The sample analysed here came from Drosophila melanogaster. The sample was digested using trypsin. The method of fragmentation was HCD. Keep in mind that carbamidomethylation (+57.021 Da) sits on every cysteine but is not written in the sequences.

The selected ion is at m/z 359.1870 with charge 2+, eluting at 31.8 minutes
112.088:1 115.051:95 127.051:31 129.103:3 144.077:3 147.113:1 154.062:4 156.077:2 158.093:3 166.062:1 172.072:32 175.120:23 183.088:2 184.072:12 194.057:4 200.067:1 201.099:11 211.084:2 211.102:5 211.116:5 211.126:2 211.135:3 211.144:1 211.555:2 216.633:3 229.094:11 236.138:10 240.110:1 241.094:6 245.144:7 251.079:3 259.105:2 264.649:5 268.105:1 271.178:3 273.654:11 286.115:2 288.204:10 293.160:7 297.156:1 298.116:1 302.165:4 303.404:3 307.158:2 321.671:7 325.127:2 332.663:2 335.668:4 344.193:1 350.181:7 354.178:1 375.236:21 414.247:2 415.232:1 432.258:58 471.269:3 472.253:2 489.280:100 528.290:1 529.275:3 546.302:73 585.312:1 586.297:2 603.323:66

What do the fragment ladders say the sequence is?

The 2+ precursor at m/z 359.1870 corresponds to a neutral mass of 716.359 Da.

y series read C-terminus first; origin at water plus a proton (19.018):
y1 175.120: +156.102 = R
y2 288.204: +113.084 = L/I
y3 375.236: +87.032 = S
y4 432.258: +57.022 = G
y5 489.280: +57.022 = G
y6 546.302: +57.022 = G
y7 603.323: +57.021 = G
Delta (MH+ - last y): 114.04 = perhaps N, or G + G

b series, reading in from the N-terminus, initial value a proton (1.007):
b(n) 115.051: +114.044 = perhaps N, or G + G
b(n) 172.072: +57.021 = G
b(n) 229.094: +57.022 = G
b(n) 286.115: +57.021 = G

These steps get as far as [gap 114.044]GGGGSLR, leaving the gaps open. L = Leu or Ile.

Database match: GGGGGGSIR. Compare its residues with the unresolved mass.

GG weighs 114.043, for the gap of 114.044.
Its calculated mass is 716.357 Da, and the precursor gives 716.359.

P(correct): 0.99
Peak assignments:
- 112.088: Imm-R-NH3
- 115.051: b2
- 144.077: a3
- 154.062: b3-H2O
- 158.093: y1-NH3
- 172.072: b3
- 175.120: y1
- 201.099: a4
- 211.084: b4-H2O
- 216.633: y4^2
- 229.094: b4
- 236.138: y5-H2O^2
- 245.144: y5^2
- 259.105: int. GGGS
- 264.649: y6-H2O^2
- 268.105: b5-H2O
- 271.178: y2-NH3
- 273.654: y6^2
- 286.115: b5
- 288.204: y2
- 293.160: y7-H2O^2
- 302.165: y7^2
- 321.671: y8-H2O^2
- 325.127: b6-H2O
- 350.181: precursor-H2O^2
- 375.236: y3
- 414.247: y4-H2O
- 415.232: y4-NH3
- 432.258: y4
- 471.269: y5-H2O
- 472.253: y5-NH3
- 489.280: y5
- 528.290: y6-H2O
- 529.275: y6-NH3
- 546.302: y6
- 585.312: y7-H2O
- 586.297: y7-NH3
- 603.323: y7